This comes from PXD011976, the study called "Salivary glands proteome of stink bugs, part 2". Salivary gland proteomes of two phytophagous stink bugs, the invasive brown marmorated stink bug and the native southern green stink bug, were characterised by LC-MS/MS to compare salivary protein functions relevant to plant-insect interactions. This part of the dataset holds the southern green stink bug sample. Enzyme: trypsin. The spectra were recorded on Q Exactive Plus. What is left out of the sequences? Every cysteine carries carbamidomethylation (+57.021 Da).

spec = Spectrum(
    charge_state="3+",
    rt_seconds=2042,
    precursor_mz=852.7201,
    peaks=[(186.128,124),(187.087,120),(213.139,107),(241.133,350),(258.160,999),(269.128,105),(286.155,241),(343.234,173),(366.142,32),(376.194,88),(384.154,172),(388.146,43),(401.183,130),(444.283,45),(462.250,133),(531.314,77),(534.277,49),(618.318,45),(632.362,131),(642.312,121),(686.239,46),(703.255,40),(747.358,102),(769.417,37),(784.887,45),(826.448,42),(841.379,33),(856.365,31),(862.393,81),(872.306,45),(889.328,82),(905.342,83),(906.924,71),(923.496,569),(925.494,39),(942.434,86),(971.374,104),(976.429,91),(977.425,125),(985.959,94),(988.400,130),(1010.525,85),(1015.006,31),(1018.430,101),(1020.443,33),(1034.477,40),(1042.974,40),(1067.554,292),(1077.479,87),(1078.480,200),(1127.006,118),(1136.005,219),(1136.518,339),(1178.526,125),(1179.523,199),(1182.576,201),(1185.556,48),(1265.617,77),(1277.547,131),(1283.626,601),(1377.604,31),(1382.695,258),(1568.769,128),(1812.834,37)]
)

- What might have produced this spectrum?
  WVDANSADEWVTDGSPGHTSTPVK
Est. probability: 90%

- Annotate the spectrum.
  a2 at 258.160 | b2 at 286.155 | y3 at 343.234 | internal DANS at 388.146 | b3 at 401.183 | y4 at 444.283 | y9++ at 462.250 | y5 at 531.314 | y11++ at 534.277 | y6 at 632.362 | y13++ at 642.312 | y7 at 769.417 | y15++ at 784.887 | y8 at 826.448 | y17++ at 906.924 | y9 at 923.496 | y18++ at 942.434 | b9-NH3 at 971.374 | y19++ at 985.959 | b9 at 988.400 | y10 at 1010.525 | y20-NH3++ at 1034.477 | y20++ at 1042.974 | y11 at 1067.554 | y22-H2O++ at 1127.006 | y22++ at 1136.005 | y12 at 1182.576 | y23++ at 1185.556 | y13-H2O at 1265.617 | y13 at 1283.626 | y14 at 1382.695 | y15 at 1568.769 | y17 at 1812.834